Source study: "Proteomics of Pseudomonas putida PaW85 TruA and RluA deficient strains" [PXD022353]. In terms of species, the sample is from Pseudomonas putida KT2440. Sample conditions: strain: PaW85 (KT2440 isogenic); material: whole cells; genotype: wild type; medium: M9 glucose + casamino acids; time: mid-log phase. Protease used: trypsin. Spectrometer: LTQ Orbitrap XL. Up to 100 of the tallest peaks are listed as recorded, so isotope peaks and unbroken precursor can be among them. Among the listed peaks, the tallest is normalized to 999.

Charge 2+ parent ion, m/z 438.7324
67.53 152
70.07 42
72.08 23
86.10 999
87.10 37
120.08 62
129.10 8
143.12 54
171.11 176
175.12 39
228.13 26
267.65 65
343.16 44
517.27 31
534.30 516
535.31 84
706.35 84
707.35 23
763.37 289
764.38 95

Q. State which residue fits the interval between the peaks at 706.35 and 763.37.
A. The gap comes to 57.02. The residue that fits is glycine (G), residue mass 57.02.

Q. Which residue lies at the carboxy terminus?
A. It is arginine (R).

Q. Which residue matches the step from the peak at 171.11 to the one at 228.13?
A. gap=57.02; residue=glycine (G); residue mass=57.02

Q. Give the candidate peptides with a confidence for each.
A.
- LGGDPVYR | very high, 99%

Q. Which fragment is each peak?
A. 86.10 Imm-L/I; 534.30 y4; 763.37 y7; 171.11 b2; 764.38 y7 M+1; 535.31 y4 M+1; 706.35 y6; 267.65 y4++; 143.12 a2; 343.16 b4; 70.07 Imm-P; 175.12 y1; 87.10 Imm-L/I M+1; 517.27 y4-NH3; 228.13 b3; 707.35 y6 M+1; 72.08 Imm-V

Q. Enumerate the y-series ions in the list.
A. y1, y4, y6 and y7.

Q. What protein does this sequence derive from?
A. Ribose-5-phosphate isomerase A (rpiA, Q88CN0), residues 154 to 161.